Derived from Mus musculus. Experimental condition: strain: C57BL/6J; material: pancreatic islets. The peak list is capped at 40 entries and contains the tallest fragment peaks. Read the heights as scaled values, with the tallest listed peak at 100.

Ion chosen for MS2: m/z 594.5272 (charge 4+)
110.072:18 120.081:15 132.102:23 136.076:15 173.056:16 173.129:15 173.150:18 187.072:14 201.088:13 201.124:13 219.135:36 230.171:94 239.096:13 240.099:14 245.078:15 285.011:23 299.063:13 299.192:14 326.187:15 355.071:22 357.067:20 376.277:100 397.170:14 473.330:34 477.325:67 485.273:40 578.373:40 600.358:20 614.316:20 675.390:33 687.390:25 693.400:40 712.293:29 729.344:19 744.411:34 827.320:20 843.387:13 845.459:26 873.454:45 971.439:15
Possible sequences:
- [TMT6plex]-S[Phospho]WEDNQQGDEALDTTK[TMT6plex]: confident
PTMs: a TMT 6/10/11-plex tag on the N-terminus, phosphorylation on S1 and a TMT 6/10/11-plex tag on K16; Chemical formula: C91[13C]8H154N23[15N]2O40P; Monoisotopic mass: 2374.0732 Da; Mass error: +2.7 ppm; From protein: Testican-2 (Spock2, Q9ER58)
Fragment assignments: {"376.277": "y1", "230.171": "intact tag", "477.325": "y2", "693.400": "y4", "485.273": "b2-H3PO4", "578.373": "y3", "675.390": "y4-H2O", "712.293": "b3", "827.320": "b4", "614.316": "b3-H3PO4", "729.344": "b4-H3PO4", "173.056": "GD internal", "245.078": "ED internal", "971.439": "b6-H3PO4", "397.170": "b1", "201.088": "EA internal", "843.387": "b5-H3PO4"}